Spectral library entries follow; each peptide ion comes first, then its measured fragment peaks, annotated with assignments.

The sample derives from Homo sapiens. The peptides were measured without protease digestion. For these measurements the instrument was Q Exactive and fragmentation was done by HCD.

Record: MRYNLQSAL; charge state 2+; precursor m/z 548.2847
120.081 24
129.065 4
129.102 14
130.049 8
131.081 7
132.102 100 y(1)
133.085 5
136.075 19 Y immonium
142.086 4
159.076 18
165.054 4
166.053 7
166.086 6
182.081 17
187.108 70
197.128 11
198.087 6
201.123 3
203.102 12
203.139 15 y(2)
213.087 7
215.102 23
217.133 4
219.133 8
227.102 9
229.154 6
231.097 19
241.081 9
242.149 3
243.134 33
245.128 6
253.118 8
259.092 9
261.089 4
261.144 3
283.130 4 b(4)²⁺
290.171 3 y(3)
298.139 4
310.139 10
316.150 7
325.675 6
328.151 8
339.673 4 b(5)²⁺
348.187 7
351.735 4
359.156 3
374.170 5
387.254 5
392.185 9
408.278 6
409.219 22
411.188 4
427.182 5
429.699 10
438.212 13 b(7)-H2O²⁺
438.705 7 b(7)-NH3²⁺
447.219 10 b(7)²⁺
459.734 4
475.217 4
490.785 5
491.286 32
516.281 7
522.303 17
539.274 5 p-H2O²⁺
540.230 3
558.244 7
565.255 19 b(4)
633.333 4
650.358 32
669.281 4
677.481 5
678.338 21 b(5)
687.289 8
695.366 5
705.308 10
705.475 11
715.376 4
730.461 4
745.408 4
746.407 7
761.388 3
778.402 7 a(6)
779.403 20
801.496 4
806.399 27 b(6)
816.338 8
834.349 12
843.542 4
859.495 7
863.427 4
865.434 6 a(7)
866.426 4
875.417 16 b(7)-H2O
880.452 37
893.428 19 b(7)
936.469 12 a(8)
945.381 3
963.391 6
964.473 18 b(8)
965.464 4
Match probability: 98%

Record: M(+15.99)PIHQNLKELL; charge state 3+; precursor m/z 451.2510
147.044 36
156.076 13
166.086 17
177.054 23
181.097 12 b(2)-CH4SO
181.145 10
183.149 15
195.112 22
197.128 20
197.164 11
201.123 12
202.126 24
215.139 22
216.123 13
218.117 100
221.128 14
224.637 30
234.112 70
243.134 14
245.096 18 b(2)
245.186 43 y(2)
247.144 20
251.149 15
258.144 12
266.125 10
277.154 15
280.152 19
292.133 10
294.182 10 b(3)-CH4SO
328.661 16
336.846 11
337.174 30
342.521 17
348.525 11
358.182 10 b(3)
366.693 12
369.172 17 b(6)²⁺
371.208 14
371.230 14
375.696 12
376.888 68
379.722 11
386.220 26
386.546 13
393.715 18
393.900 10
394.226 36
403.243 12
404.772 35
408.908 15
414.583 12
418.240 19
418.770 12
420.252 22 y(7)-H2O²⁺
424.243 30
428.756 10
429.918 92 p-CH4SO³⁺
431.239 79 b(4)-CH4SO
436.768 70
440.242 14
449.249 12
457.765 16
480.269 12
480.766 28 b(8)-H2O²⁺
485.761 21
488.782 11 y(8)-H2O²⁺
493.252 12
495.237 11 b(4)
497.786 27 y(8)²⁺
499.754 30
502.321 36 y(4)
513.277 25
513.774 33
517.799 10
522.285 83
536.769 11
537.309 21
542.302 20
545.279 16 b(9)-H2O²⁺
554.282 20 b(9)²⁺
554.329 11 y(9)²⁺
556.314 15
570.313 15
578.826 47
593.851 10 y(10)-H2O²⁺
596.301 13
602.855 41 y(10)²⁺
615.410 13 y(5)
673.339 11 b(6)-CH4SO
703.387 14
729.452 17 y(6)
732.378 12
750.388 12
786.424 29 b(7)-CH4SO
831.484 13
850.425 20 b(7)
863.474 12
942.513 12
960.529 10
994.563 11 y(8)
Match probability: 99%

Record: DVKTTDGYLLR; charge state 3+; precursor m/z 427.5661
136.075 21 Y immonium
141.113 1
142.097 2
175.119 7 y(1)
184.073 45
187.107 15 a(2)
193.097 2
199.180 1
201.147 2 y(3)²⁺
212.175 3
215.102 2 b(2)
237.171 1
269.185 4
271.176 1 y(2)-NH3
288.203 14 y(2)
367.270 27
371.210 1
390.181 1
401.286 21 y(3)
409.291 100
410.193 9
446.224 2 KTTD internal
503.244 3
533.798 2 y(9)²⁺
564.349 3 y(4)
620.304 3
621.369 5 y(5)
717.342 2 b(7)
837.446 1 y(7)
938.491 2 y(8)
Match probability: 99%

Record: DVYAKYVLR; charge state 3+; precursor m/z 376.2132
119.049 3
120.081 12
123.117 3
127.086 10
129.102 54
132.080 3
132.101 3
135.080 2
136.075 53 Y immonium
141.102 2
142.086 10
158.092 2 y(1)-NH3
159.091 4
166.053 1
166.086 10
169.097 6
170.060 7
170.081 3
172.039 2
172.133 1
175.119 12 y(1)
183.112 2
183.149 1
184.097 1
187.107 100 a(2)
188.127 1
193.138 33
200.139 9 AK internal
201.123 6
202.108 2
206.146 2
207.113 18 YA-CO internal
209.117 5
215.103 9 b(2)
215.128 83
216.122 1
229.155 1
234.178 3
235.108 6 YA internal
235.144 3 VY-CO internal
244.063 2
247.145 1
263.139 2 VY internal
269.070 1
271.176 3 y(2)-NH3
273.123 1
284.113 1
288.171 2
288.203 11 y(2)
290.196 3
302.014 1
303.071 1
305.179 1
314.694 1
317.091 2
331.205 7 y(5)-NH3²⁺
337.892 1
339.718 16 y(5)²⁺
345.238 5
358.210 1
363.203 2 YAK internal
364.535 2
385.220 2
385.270 1
387.271 15 y(3)
391.207 2
398.204 1
423.200 1
428.258 1
434.258 1
449.729 5
456.256 2
456.768 26 y(7)²⁺
506.231 1
508.247 1
524.245 4
526.263 2 YAKY internal
533.306 1 y(4)-NH3
542.268 3
550.334 52 y(4)
585.372 2
661.401 1 y(5)-NH3
678.429 28 y(5)
749.466 17 y(6)
Match probability: 99%

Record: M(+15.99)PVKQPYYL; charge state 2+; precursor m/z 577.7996
120.081 9
129.102 13
132.102 21 y(1)
133.086 15
136.075 100 Y immonium
151.096 3
155.070 7
166.053 4
177.112 6
181.097 10 b(2)-CH4SO
182.081 3
195.123 3
199.097 3
209.092 3
217.082 3
217.101 6 a(2)
223.108 4
233.128 14 PY-CO internal
235.120 3
239.149 4
243.122 3
245.095 11 b(2)
253.093 3
261.123 11 PY internal
278.139 3
279.098 4
280.165 5 b(3)-CH4SO
287.149 3
295.165 43 y(2)
299.139 4 YY-CO internal
317.190 3
326.678 3
327.134 3 YY internal
335.190 3
340.675 4 b(6)-NH3²⁺
344.164 12 b(3)
349.188 12 b(6)²⁺
359.683 3
361.188 3
362.194 6
363.203 4
366.177 4
367.197 6
375.203 3
384.724 17
392.259 4
393.176 4
398.721 10
407.717 3
408.209 8
410.269 7
416.723 40
421.715 3 b(7)-H2O²⁺
424.186 6 PYY internal
424.737 4
430.720 17 b(7)²⁺
453.282 5 PVKQ internal
456.735 3
457.743 3
465.245 7
466.255 18
472.259 6 b(4)
480.252 9
489.248 4
489.742 5
491.261 7
498.254 18
504.280 4 y(8)²⁺
512.253 8 b(8)²⁺
517.277 5 KQPY internal
522.296 7
536.319 6 b(5)-CH4SO
542.212 3
545.800 22 p-CH4SO²⁺
555.281 11 y(4)
559.239 7
559.322 3
561.312 6
568.264 3
582.307 5 b(5)-H2O
583.290 3 b(5)-NH3
600.317 17 b(5)
680.340 4 b(6)-NH3
699.383 4
713.400 3 PVKQPY internal
718.358 5
751.372 5
763.379 6
779.409 4
796.435 17 b(7)-CH4SO
811.435 10 y(6)
832.437 3 a(7)
842.422 3 b(7)-H2O
843.406 3 b(7)-NH3
860.433 23 b(7)
876.462 3
910.503 5 y(7)
959.497 6 b(8)-CH4SO
1007.557 8 y(8)
1023.497 4 b(8)
Match probability: 99%